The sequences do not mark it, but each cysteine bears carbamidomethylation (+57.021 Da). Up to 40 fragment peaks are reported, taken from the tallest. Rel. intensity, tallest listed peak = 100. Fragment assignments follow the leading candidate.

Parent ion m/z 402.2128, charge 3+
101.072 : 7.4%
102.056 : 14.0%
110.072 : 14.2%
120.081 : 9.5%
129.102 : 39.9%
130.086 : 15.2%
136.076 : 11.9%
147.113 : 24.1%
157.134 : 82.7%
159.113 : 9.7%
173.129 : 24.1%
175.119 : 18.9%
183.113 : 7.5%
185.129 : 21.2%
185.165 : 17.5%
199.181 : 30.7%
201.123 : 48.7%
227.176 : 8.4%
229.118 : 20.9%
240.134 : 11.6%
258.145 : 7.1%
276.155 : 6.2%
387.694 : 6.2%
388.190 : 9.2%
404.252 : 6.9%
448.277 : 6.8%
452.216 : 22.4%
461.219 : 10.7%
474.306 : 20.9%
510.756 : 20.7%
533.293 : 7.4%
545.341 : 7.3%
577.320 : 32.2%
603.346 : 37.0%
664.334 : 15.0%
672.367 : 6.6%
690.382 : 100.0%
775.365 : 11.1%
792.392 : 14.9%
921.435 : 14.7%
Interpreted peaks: y(1) +K = 147.113 | y(2) +E = 276.155 | y(3) +K = 404.252 | y(4) +E = 533.293 | y(5) +M = 664.334 | y(6) +Q = 792.392 | y(7) +E = 921.435 | y(7)^2 = 461.219 | y(8)^2 +V = 510.756 | b(2) +AL = 185.129 | y(1)-18 = 129.102 | y(1)-17 = 130.086 | y(2)-18 = 258.145 | y(6)-17 = 775.365 | y(6)-18^2 = 387.694 | y(6)-17^2 = 388.190 | y(7)-18^2 = 452.216 | a(2) = 157.134 | imm. Q = 101.072 | imm. E = 102.056
Rank 1: ALVEQMEKEK, near certain, 99%
Elemental formula: C51H89N13O18S; Calculated mass: 1203.6169 Da; Matched intensity: 45%

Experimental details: The sample derives from Homo sapiens. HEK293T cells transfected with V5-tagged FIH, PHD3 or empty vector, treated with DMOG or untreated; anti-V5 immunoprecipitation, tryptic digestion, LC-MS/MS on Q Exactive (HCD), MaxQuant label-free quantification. Sample details: strain: HEK293T; medium: DMEM with 10% fetal calf serum and 2 mM glutamine; method: Q Exactive, HCD, label-free. The enzyme used for digestion was trypsin. Peptides were fragmented with HCD.